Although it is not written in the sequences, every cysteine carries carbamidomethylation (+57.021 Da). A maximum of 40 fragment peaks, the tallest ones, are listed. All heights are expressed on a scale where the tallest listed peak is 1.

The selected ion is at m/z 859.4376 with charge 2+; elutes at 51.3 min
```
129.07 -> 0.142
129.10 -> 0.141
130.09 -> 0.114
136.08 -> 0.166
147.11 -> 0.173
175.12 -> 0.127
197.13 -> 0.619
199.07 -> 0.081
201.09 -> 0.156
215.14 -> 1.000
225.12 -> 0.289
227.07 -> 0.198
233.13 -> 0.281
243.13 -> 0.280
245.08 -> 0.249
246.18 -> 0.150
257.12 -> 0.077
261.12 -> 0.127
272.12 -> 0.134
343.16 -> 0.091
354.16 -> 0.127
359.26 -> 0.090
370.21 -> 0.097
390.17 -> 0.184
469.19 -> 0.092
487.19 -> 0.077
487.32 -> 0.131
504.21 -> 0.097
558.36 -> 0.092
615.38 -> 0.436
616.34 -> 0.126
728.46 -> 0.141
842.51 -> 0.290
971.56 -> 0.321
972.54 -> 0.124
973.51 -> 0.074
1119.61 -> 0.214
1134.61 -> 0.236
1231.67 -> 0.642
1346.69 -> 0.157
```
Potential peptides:
1. EIEDPYENLGAQLVK - high, 99%
Calculated mass: 1716.8570 Da
Precursor mass error: +2.1 ppm
Share of listed intensity explained: 80%
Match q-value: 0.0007
Precursor neutral mass: 1716.861 Da
Specificity: one end was not made by the enzyme
Order not fixed by the main ion series: E1-I2
Fragment matches: 129.07: internal GA; 129.10: y1-H2O; 130.09: y1-NH3; 136.08: immonium Y; 147.11: y1; 215.14: a2; 225.12: b2-H2O; 227.07: internal ED-H2O; 233.13: internal PY-CO; 243.13: b2; 245.08: internal ED; 246.18: y2; 257.12: internal GAQ; 261.12: internal PY; 354.16: b3-H2O; 359.26: y3; 370.21: internal LGAQ; 390.17: internal PYE; 469.19: b4-H2O; 487.32: y4; 504.21: internal PYEN; 558.36: y5; 615.38: y6; 616.34: y11^2; 728.46: y7; 842.51: y8; 971.56: y9; 1134.61: y10; 1231.67: y11; 1346.69: y12

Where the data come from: Biological source: Streptomyces peucetius subsp. caesius. The enzyme used for digestion was trypsin. Spectra were acquired by HCD fragmentation; the instrument was Q Exactive HF.